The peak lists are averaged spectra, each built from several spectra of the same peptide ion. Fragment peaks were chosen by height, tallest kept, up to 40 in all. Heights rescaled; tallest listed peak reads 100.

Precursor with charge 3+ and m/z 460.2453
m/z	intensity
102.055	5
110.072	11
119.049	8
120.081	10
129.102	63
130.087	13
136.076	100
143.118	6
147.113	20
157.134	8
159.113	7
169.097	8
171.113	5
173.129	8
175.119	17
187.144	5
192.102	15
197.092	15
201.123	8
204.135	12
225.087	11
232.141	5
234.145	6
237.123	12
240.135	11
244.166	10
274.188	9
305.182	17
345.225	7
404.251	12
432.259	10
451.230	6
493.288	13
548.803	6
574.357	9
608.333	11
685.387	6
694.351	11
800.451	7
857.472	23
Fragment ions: y1 +K at 147.113 | y2 +G at 204.135 | y3 +T at 305.182 | y4 +V at 404.251 | y6 +GL at 574.357 | y8 +PE at 800.451 | y9 +G at 857.472 | y10^2 +K at 493.288 | y12^2 +TE at 608.333 | y1-H2O at 129.102 | y1-NH3 at 130.087 | y7-H2O at 685.387 | y11-H2O^2 at 548.803 | a2 at 237.123 | int GL-CO at 143.118 | int GL at 171.113 | int VT-CO at 173.129 | int VT at 201.123 | imm E at 102.055 | imm Y at 136.076
Proposed peptides: {"YTEKGPEGLVTGK": "99%"}
Mods: none; Calculated monoisotopic mass: 1377.7140 Da; Backbone bonds with an ion: 9 of 12

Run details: Species: Escherichia coli. Ion dissociation was performed by HCD.